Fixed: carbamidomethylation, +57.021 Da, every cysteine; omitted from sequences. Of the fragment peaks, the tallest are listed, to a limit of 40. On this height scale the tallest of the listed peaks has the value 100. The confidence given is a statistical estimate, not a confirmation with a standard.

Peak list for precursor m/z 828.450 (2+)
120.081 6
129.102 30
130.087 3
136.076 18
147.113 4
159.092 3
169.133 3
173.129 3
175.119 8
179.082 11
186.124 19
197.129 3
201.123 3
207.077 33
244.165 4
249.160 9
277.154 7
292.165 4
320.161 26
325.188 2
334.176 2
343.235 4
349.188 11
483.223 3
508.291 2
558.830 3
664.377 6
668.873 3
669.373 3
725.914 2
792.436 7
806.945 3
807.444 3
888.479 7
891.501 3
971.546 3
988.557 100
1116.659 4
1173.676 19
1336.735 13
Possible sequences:
* (carb)-YIYGKPVQGVAYVR (prob. 85%)
Elemental formula: C78H118N20O20; Theoretical neutral mass: 1654.8831 Da; Share of listed intensity explained: 81%; Cleavages seen: 10 of 13; Stretches of unproven order: G9-V10, A11-V13
Fragment ions:
Imm-Y 136.076
internal-PV-CO 169.133
y1 175.119
a1 179.082
internal-GK 186.124
internal-PV 197.129
b1 207.077
internal-IY-CO 249.160
internal-IY 277.154
a2 292.165
b2 320.161
internal-PVQ 325.188
internal-IYG 334.176
internal-YGK 349.188
b3 483.223
y4 508.291
y10++ 558.830
y6 664.377
y12++ 668.873
y12++ 13C 669.373
y7 792.436
y8 891.501
y9 988.557
y10 1116.659
y11 1173.676
y12 1336.735

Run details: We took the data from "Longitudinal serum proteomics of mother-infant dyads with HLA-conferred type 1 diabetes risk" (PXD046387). Organism: Homo sapiens. Recorded for this sample: material: cord blood serum; clinical group: HLA-conferred type 1 diabetes risk; time: birth. Digest: trypsin. MS2 spectra: HCD, acquired on Q Exactive HF.